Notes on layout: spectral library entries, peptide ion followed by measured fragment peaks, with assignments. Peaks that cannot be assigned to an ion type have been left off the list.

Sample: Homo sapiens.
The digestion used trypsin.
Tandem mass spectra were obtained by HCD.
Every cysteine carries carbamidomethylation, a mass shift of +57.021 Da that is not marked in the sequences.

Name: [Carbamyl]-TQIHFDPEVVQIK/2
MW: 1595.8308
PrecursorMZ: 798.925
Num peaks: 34
110.072 51 Imm-H
120.081 21 Imm-F
129.102 58 y1-H2O
130.087 11 y1-NH3
147.113 28 y1
228.134 11 int. VQ
251.151 6 int. IH
255.109 55 b2-H2O
260.197 29 y2
273.119 25 b2
285.135 8 int. HF
326.172 7 int. PEV
370.243 6 y3-H2O
371.228 21 y3-NH3
386.204 11 b3
388.256 23 y3
400.161 16 int. HFD
487.325 26 y4
495.267 8 a4
523.263 51 b4
586.395 8 y5
606.323 42 y10++
662.868 7 y11++
670.335 20 b5
785.351 56 b6
790.411 25 precursor-NH3++
812.491 100 y7
927.519 50 y8
1011.450 44 b8
1074.585 79 y9
1110.519 48 b9
1209.594 38 b10
1211.640 75 y10
1337.646 29 b11
Confidence: 0.99

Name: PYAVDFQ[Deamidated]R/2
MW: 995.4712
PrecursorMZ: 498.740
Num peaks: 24
120.081 21 Imm-F
136.075 30 Imm-Y
143.117 8 int. AV-CO
158.092 4 y1-NH3
171.113 6 int. AV
175.119 37 y1
207.113 5 int. YA-CO
233.128 70 a2
235.106 7 int. YA
249.123 3 int. FQ[Deamidated]-CO
261.123 27 b2
277.117 5 int. FQ[Deamidated]
286.141 6 int. AVD
287.134 5 y2-NH3
332.160 13 b3
434.203 4 y3-NH3
451.228 39 y3
549.228 5 y4-NH3
566.255 18 y4
665.323 27 y5
719.337 3 y6-NH3
736.361 100 y6
882.404 3 y7-NH3
899.423 66 y7
Confidence: 0.99

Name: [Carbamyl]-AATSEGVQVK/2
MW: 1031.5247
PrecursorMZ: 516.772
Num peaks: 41
72.082 8 Imm-V
74.061 18 Imm-T
84.045 18 Imm-E-H2O
84.081 20 Imm-K-NH3
87.056 33 a1
101.072 11 Imm-Q
102.055 15 Imm-E
115.050 100 b1
129.102 21 y1-H2O
130.086 15 y1-NH3
145.097 14 int. AT-CO
147.113 30 y1
158.092 12 a2
161.093 7 int. TS-CO
171.076 14 int. TS-H2O
173.092 9 int. AT
186.088 65 b2
189.087 12 int. TS
217.082 7 int. SE
228.134 6 int. VQ
246.182 18 y2
259.140 9 a3
269.124 16 b3-H2O
274.103 6 int. SEG
285.156 14 int. GVQ
287.135 24 b3
356.157 17 b4-H2O
356.230 13 y3-H2O
357.211 10 y3-NH3
364.701 3 y7-H2O++
373.172 3 int. SEGV
374.240 21 y3
415.226 17 y8-H2O++
450.744 32 y9-H2O++
473.307 9 y4
530.330 69 y5
641.361 7 y6-H2O
659.374 48 y6
746.404 77 y7
847.453 27 y8
918.483 13 y9
Confidence: 0.99